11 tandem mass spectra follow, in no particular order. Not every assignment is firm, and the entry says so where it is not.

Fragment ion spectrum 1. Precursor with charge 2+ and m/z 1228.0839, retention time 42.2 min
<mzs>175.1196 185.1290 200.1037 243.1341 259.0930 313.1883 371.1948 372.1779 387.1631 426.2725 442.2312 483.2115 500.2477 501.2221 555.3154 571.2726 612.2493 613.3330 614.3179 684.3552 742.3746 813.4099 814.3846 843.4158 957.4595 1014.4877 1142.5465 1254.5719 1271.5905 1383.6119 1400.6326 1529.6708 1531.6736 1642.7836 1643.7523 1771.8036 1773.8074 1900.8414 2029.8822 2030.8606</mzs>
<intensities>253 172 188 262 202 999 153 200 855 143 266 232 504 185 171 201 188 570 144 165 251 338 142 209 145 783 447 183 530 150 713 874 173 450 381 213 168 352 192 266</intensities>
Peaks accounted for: [(175.1196, "y1"), (387.1631, "y3"), (500.2477, "y4"), (613.3330, "y5"), (742.3746, "y6"), (843.4158, "y7"), (957.4595, "y8"), (1014.4877, "y9"), (1142.5465, "y10"), (1271.5905, "y11"), (1400.6326, "y12"), (1529.6708, "y13"), (1771.8036, "y15"), (1900.8414, "y16"), (2029.8822, "y17"), (185.1290, "b2"), (313.1883, "b3"), (426.2725, "b4"), (555.3154, "b5"), (684.3552, "b6"), (1254.5719, "y11-NH3"), (1383.6119, "y12-NH3"), (200.1037, "AQ internal"), (243.1341, "LE internal"), (259.0930, "EE internal"), (371.1948, "QLE internal"), (372.1779, "LEE internal"), (442.2312, "AQLE internal"), (501.2221, "LEEE internal")]
Best candidate: IAQLEEELEEEQGNTELIN(-nh3)DR
ID confidence: likely, 75%

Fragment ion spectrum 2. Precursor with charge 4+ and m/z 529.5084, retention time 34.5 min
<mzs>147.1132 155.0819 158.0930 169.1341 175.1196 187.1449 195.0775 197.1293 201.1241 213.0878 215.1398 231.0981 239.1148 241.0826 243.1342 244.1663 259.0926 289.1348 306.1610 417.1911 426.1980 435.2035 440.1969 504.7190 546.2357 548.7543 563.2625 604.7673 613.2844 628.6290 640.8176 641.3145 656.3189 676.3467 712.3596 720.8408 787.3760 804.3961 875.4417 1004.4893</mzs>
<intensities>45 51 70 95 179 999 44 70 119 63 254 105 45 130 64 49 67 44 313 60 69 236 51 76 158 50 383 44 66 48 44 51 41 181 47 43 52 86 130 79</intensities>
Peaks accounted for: [(175.1196, "y1"), (306.1610, "y2"), (435.2035, "y3"), (563.2625, "y4"), (676.3467, "y5"), (875.4417, "y7"), (1004.4893, "y8"), (215.1398, "b2"), (158.0930, "y1-NH3"), (289.1348, "y2-NH3"), (417.1911, "y3-H2O"), (546.2357, "y4-NH3"), (787.3760, "y6-NH3"), (613.2844, "y10-NH3++"), (197.1293, "b2-H2O"), (187.1449, "a2"), (231.0981, "EE-CO internal"), (239.1148, "TH internal"), (241.0826, "EE-H2O internal"), (243.1342, "LE internal"), (259.0926, "EE internal")]
Best candidate: TLEEEAK(lac)THEAQIQEMR
ID confidence: likely, 65%

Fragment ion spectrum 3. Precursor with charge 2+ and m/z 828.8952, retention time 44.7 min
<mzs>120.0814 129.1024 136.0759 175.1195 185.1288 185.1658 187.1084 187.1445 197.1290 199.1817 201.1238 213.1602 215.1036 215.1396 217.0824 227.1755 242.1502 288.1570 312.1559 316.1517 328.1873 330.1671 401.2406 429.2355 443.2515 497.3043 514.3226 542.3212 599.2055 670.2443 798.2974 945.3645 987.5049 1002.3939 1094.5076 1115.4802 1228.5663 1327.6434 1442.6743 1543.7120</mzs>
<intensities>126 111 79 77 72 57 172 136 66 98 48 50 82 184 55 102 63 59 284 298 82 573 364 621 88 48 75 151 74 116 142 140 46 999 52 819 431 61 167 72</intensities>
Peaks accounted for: [(1115.4802, "y9"), (1228.5663, "y10"), (1442.6743, "y12"), (215.1036, "b2"), (316.1517, "b3"), (429.2355, "b4"), (542.3212, "b5"), (129.1024, "y1-H2O"), (187.1084, "a2"), (288.1570, "a3"), (401.2406, "a4"), (514.3226, "a5"), (312.1559, "DTI-H2O internal"), (330.1671, "DTI internal"), (443.2515, "DTIL internal"), (120.0814, "F immonium")]
Best candidate: VDTILEFSQN(deam)M(ox)NTK
ID confidence: unlikely, 30%
Runners-up: VDTILEFSQNM(ox)N(deam)TK (unlikely, 10%)

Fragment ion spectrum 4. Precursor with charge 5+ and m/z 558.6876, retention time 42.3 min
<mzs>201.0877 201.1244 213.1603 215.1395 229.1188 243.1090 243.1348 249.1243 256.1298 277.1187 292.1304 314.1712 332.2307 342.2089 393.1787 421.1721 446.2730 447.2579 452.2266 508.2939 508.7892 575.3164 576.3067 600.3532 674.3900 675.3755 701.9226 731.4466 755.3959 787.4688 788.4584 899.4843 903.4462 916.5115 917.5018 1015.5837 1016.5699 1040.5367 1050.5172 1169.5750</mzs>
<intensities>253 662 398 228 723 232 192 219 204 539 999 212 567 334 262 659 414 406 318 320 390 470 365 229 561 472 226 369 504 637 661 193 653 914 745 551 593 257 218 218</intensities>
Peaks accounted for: [(332.2307, "y3"), (447.2579, "y4"), (576.3067, "y5"), (675.3755, "y6"), (788.4584, "y7"), (917.5018, "y8"), (1016.5699, "y9"), (508.7892, "y9++"), (292.1304, "b3"), (421.1721, "b4"), (899.4843, "y8-H2O"), (393.1787, "a4"), (256.1298, "PAS internal"), (314.1712, "EAI internal")]
Best candidate: SGFEPASLKEEVGEEAIVELVEN(deam)GKK
ID confidence: probable, 85%

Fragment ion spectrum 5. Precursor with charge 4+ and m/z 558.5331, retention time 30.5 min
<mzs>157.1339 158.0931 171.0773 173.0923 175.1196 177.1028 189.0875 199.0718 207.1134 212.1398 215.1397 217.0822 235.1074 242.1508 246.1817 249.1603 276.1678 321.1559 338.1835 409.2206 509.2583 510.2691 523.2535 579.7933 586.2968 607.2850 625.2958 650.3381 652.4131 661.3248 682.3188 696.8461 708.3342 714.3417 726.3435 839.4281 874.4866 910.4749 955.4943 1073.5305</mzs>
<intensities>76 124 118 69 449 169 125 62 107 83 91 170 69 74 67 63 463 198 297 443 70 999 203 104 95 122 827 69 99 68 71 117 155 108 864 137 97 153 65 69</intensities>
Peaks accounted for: [(175.1196, "y1"), (338.1835, "y2"), (409.2206, "y3"), (510.2691, "y4"), (625.2958, "y5"), (726.3435, "y6"), (839.4281, "y7"), (1073.5305, "y9"), (714.3417, "b5"), (523.2535, "b8++"), (579.7933, "b9++"), (661.3248, "b10++"), (696.8461, "b11++"), (158.0931, "y1-NH3"), (321.1559, "y2-NH3"), (607.2850, "y5-H2O"), (708.3342, "y6-H2O"), (173.0923, "TA internal"), (189.0875, "TD-CO internal"), (199.0718, "TD-H2O internal"), (207.1134, "YA-CO internal"), (215.1397, "IT internal"), (217.0822, "TD internal"), (235.1074, "YA internal")]
Best candidate: KRHEM(diox)PPHIYAITDTAYR
ID confidence: probable, 85%

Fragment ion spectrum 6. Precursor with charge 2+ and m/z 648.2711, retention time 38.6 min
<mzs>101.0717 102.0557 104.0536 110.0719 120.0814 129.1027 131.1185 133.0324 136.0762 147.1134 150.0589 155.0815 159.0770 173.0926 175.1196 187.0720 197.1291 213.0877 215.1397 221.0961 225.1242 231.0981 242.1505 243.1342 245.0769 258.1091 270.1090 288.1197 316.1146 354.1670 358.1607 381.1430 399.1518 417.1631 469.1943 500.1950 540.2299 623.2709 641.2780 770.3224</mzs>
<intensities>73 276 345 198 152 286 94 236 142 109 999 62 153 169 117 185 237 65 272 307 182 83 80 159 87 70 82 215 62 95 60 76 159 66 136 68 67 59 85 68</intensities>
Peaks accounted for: [(150.0589, "y1"), (221.0961, "y2"), (243.1342, "b2"), (225.1242, "b2-H2O"), (354.1670, "b3-H2O"), (469.1943, "b4-H2O"), (540.2299, "b5-H2O"), (641.2780, "b6-H2O"), (770.3224, "b7-H2O"), (102.0557, "a1"), (215.1397, "a2"), (155.0815, "AT-H2O internal"), (159.0770, "DA-CO internal"), (173.0926, "AT internal"), (187.0720, "DA internal"), (213.0877, "TE-H2O internal"), (231.0981, "TE internal"), (245.0769, "ED internal"), (258.1091, "ADA internal"), (270.1090, "DAT-H2O internal"), (288.1197, "DAT internal"), (316.1146, "EDA internal"), (358.1607, "LED internal"), (417.1631, "EDAT internal"), (104.0536, "M immonium")]
Best candidate: ELEDATETADAM
ID confidence: probable, 85%

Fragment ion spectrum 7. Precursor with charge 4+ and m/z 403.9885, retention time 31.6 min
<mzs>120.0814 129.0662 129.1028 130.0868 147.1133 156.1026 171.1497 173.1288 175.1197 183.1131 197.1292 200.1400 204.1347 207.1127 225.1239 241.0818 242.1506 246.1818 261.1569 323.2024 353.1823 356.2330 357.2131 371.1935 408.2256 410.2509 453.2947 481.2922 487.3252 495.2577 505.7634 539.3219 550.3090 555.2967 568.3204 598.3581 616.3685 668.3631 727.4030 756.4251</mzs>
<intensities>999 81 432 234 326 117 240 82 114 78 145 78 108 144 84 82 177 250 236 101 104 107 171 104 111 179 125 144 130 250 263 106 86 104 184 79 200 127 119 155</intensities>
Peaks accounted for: [(147.1133, "y1"), (246.1818, "y2"), (487.3252, "y4"), (616.3685, "y5"), (756.4251, "b6"), (129.1028, "y1-H2O"), (130.0868, "y1-NH3"), (356.2330, "y3-H2O"), (357.2131, "y3-NH3"), (598.3581, "y5-H2O"), (727.4030, "y6-NH3"), (539.3219, "b4-H2O"), (555.2967, "b9-NH3++"), (173.1288, "a1"), (353.1823, "LQE-H2O internal"), (371.1935, "LQE internal")]
Best candidate: K(lac)KVEAQLQELQVK
ID confidence: unlikely, 25%
Runners-up: KK(lac)VEAQLQELQVK (unlikely, 15%)

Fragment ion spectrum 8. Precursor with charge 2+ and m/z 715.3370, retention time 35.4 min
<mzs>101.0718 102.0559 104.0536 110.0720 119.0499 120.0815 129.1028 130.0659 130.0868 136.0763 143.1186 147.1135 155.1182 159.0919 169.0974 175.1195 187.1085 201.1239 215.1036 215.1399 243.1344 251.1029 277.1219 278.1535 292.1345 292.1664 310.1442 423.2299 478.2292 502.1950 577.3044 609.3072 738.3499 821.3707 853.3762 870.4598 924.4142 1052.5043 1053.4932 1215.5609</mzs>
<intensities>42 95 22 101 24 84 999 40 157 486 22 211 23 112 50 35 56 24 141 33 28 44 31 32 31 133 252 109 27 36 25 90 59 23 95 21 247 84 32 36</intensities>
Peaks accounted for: [(147.1135, "y1"), (310.1442, "y2"), (423.2299, "y3"), (609.3072, "y4"), (738.3499, "y5"), (853.3762, "y6"), (924.4142, "y7"), (1052.5043, "y8"), (1215.5609, "y9"), (215.1036, "b2"), (577.3044, "b5"), (821.3707, "b7"), (129.1028, "y1-H2O"), (130.0868, "y1-NH3"), (292.1345, "y2-H2O"), (187.1085, "a2"), (277.1219, "LM(diox) internal"), (292.1664, "YK internal"), (478.2292, "DYKA internal"), (502.1950, "ADEW internal"), (102.0559, "E immonium"), (104.0536, "M immonium"), (136.0763, "Y immonium"), (159.0919, "W immonium")]
Best candidate: VDYKADEWLM(diox)K
ID confidence: probable, 90%

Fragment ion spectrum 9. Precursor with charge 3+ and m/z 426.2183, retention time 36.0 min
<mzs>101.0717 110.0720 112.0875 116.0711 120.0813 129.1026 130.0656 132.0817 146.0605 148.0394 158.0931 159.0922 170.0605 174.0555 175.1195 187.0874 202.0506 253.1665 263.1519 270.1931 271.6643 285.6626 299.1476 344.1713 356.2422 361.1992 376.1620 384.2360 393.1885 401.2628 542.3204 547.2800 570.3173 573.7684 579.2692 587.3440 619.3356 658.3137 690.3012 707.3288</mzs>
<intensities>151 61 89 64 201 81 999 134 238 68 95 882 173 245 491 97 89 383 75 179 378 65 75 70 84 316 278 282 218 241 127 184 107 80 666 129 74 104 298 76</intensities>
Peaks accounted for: [(175.1195, "y1"), (393.1885, "y2"), (579.2692, "y3"), (707.3288, "y4"), (270.1931, "b2"), (384.2360, "b3"), (570.3173, "b4"), (285.6626, "b4++"), (158.0931, "y1-NH3"), (376.1620, "y2-NH3"), (690.3012, "y4-NH3"), (573.7684, "y7-NH3++"), (253.1665, "b2-NH3"), (356.2422, "a3"), (542.3204, "a4"), (101.0717, "Q immonium"), (112.0875, "R-NH3 immonium"), (159.0922, "W immonium")]
Best candidate: LRNWQWW(diox)R
ID confidence: possible, 45%
Runners-up: LRNWQW(diox)WR (possible, 45%)

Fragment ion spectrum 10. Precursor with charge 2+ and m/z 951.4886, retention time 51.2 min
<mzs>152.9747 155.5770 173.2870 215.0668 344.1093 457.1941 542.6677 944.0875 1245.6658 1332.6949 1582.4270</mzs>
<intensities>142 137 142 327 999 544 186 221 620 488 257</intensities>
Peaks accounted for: [(1245.6658, "y11"), (1332.6949, "y12"), (215.0668, "b2"), (344.1093, "b3"), (457.1941, "b4")]
Best candidate: (fo)-GEELLSPLNLEQAAYAR
ID confidence: possible, 40%

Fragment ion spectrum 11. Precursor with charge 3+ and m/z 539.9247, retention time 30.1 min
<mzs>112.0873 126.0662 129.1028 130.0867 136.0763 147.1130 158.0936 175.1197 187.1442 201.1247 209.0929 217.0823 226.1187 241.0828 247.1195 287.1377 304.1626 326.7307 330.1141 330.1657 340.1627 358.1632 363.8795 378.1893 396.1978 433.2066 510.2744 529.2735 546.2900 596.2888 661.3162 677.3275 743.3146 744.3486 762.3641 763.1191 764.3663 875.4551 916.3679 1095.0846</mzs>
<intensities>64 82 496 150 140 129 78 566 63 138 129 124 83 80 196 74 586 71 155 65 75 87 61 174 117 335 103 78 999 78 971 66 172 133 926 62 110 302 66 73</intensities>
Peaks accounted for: [(175.1197, "y1"), (304.1626, "y2"), (433.2066, "y3"), (546.2900, "y4"), (661.3162, "y5"), (762.3641, "y6"), (875.4551, "y7"), (396.1978, "b3"), (596.2888, "b5"), (743.3146, "b6"), (158.0936, "y1-NH3"), (287.1377, "y2-NH3"), (744.3486, "y6-H2O"), (226.1187, "b2-NH3"), (378.1893, "b3-H2O"), (217.0823, "TD internal"), (330.1657, "ITD internal"), (358.1632, "DLE internal"), (112.0873, "R-NH3 immonium")]
Best candidate: NKH(ox)EAM(ox)ITDLEER
ID confidence: likely, 75%

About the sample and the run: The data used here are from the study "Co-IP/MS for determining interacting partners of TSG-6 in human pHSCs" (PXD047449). Species sampled: Homo sapiens. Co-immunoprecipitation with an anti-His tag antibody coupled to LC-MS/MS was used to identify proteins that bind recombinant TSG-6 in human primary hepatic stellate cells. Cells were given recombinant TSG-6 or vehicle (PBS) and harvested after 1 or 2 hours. Sample conditions: material: primary hepatic stellate cells; treatment: recombinant His-tagged TSG-6; time: 2 h; extract: anti-His tag co-immunoprecipitation. Digestion enzyme: trypsin. Tandem mass spectra were obtained on Orbitrap Fusion by means of HCD fragmentation.